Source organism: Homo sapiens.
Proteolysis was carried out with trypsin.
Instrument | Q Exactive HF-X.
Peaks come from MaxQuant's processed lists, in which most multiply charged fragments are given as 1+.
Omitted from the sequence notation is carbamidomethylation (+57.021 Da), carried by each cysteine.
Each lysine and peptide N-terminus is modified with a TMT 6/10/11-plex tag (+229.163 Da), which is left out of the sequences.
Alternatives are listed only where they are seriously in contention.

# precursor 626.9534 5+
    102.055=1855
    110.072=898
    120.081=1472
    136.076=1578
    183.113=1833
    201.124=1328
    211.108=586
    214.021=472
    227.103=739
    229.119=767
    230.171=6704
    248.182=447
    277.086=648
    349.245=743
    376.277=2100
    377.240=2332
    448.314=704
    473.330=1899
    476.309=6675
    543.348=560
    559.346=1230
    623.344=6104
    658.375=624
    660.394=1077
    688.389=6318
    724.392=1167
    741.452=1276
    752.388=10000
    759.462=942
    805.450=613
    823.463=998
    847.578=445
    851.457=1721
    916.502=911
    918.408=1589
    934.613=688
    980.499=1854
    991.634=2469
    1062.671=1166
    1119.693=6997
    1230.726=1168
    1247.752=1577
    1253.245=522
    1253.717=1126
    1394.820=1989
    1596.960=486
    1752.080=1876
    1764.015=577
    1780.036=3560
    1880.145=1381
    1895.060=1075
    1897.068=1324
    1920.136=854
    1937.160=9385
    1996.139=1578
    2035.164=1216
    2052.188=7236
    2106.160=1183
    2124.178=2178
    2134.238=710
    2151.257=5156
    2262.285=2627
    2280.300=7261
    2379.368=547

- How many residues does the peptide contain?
  20 residues in total.

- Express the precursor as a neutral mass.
  Evaluating 5 × (m/z − 1.00728) gives 3129.731 Da.

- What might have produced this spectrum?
  1) FVM(+15.99)EVEVDGQKFQGAGSNKK [99%]

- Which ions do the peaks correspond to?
  752.388	b4
1937.160	y12
2280.300	y15
2052.188	y13
1119.693	y7
230.171	intact tag
476.309	b2
688.389	b4-CH4SO
623.344	b3
2151.257	y14
2262.285	y15-H2O
991.634	y5
377.240	b1
376.277	y1
1394.820	y9
1752.080	y10
102.055	E immonium
980.499	b6
851.457	b5
1247.752	y8
120.081	F immonium
1880.145	y11
201.124	int. EV-CO
559.346	b3-CH4SO
2035.164	y13-NH3
1230.726	y8-NH3
724.392	a4
1062.671	y6
823.463	a5
916.502	b6-CH4SO
1920.136	y12-NH3
229.119	int. EV
349.245	a1
2134.238	y14-NH3
448.314	a2
934.613	y4
277.086	int. M(+15.99)E
658.375	int. DGQK
211.108	int. EV-H2O
543.348	int. GQK
2379.368	y16
847.578	y3